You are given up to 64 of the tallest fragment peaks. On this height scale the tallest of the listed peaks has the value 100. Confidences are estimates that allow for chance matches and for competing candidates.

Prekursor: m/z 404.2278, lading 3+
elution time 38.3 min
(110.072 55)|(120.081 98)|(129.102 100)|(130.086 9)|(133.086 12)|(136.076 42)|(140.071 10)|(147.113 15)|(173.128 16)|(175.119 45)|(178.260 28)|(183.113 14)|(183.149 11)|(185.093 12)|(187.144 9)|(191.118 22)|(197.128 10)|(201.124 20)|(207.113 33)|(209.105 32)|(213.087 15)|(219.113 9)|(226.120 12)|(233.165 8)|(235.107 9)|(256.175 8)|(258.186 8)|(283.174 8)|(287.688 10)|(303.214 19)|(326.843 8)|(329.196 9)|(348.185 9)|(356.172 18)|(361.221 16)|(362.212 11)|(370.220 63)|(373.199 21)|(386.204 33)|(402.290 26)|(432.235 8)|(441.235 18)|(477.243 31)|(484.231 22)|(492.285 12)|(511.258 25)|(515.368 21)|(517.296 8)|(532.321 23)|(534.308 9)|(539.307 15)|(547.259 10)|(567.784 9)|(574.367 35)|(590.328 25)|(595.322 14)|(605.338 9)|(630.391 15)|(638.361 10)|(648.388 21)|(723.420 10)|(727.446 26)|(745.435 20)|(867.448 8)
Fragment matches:
175.119  y1
303.214  y2
515.368  y4
258.186  y4++
630.391  y5
727.446  y6
209.105  b2
356.172  b3
484.231  b4
110.072  immonium H
120.081  immonium F
Leading candidate: HAFQPDLVKR 99%
Modified residues: none | Error: -0.2 ppm | Share of listed intensity explained: 27% | Cleavages seen: 7 of 9 | Protein's organism: Homo sapiens | Precursor neutral mass: 1209.662 Da | Order not shown by the fragments: H1-A2, L7-V8

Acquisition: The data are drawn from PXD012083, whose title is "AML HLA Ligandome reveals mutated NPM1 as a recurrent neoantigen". Organism: Homo sapiens. Sample conditions: clinical group: acute myeloid leukemia; extract: HLA-bound peptides (immunoprecipitation). No digest: the peptides were measured without adding a protease. Fragmentation by HCD.